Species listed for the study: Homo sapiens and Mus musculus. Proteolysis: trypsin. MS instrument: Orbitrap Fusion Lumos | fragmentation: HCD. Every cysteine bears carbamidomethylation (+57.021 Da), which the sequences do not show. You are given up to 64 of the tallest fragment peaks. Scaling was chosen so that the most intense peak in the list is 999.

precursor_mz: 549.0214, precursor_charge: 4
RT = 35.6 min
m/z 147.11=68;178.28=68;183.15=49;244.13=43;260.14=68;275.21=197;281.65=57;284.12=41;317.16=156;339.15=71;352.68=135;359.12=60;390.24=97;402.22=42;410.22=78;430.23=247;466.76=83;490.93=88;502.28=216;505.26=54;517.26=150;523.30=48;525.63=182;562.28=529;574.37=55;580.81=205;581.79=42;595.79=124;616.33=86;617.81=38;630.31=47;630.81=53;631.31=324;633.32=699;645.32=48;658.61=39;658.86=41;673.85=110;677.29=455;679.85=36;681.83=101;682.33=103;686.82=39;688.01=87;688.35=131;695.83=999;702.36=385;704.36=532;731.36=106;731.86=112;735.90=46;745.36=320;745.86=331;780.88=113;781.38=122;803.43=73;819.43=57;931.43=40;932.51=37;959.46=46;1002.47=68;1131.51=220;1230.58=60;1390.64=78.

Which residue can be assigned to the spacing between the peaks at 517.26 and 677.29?
The step is 160.03; cysteine (C) with carbamidomethylation has residue mass 160.03 and matches it.

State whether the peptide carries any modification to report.
None.

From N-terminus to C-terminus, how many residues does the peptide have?
Its length is 19 residues.

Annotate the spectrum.
147.11: y1 +K | 430.23: y4 +PGE | 517.26: y5 +S | 677.29: y6 +C | 339.15: y6++ | 819.43: b6 | 410.22: b6++ | 932.51: b7 +I | 466.76: b7++ | 523.30: b8++ +L | 580.81: b9++ +D | 616.33: b10++ +A | 673.85: b11++ +D | 702.36: b12++ +G | 959.46: b17++ | 183.15: a2 | 284.12: internal-PGE | 359.12: internal-DADG

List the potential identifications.
PIWRHEILDADGICSPGEK (confidence 90%)

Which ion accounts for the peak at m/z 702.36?
What appears at m/z 702.36 is b12++, namely the first 12 residues (PIWRHEILDADG), charge 2+.

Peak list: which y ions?
y1, y4, y5 and y6.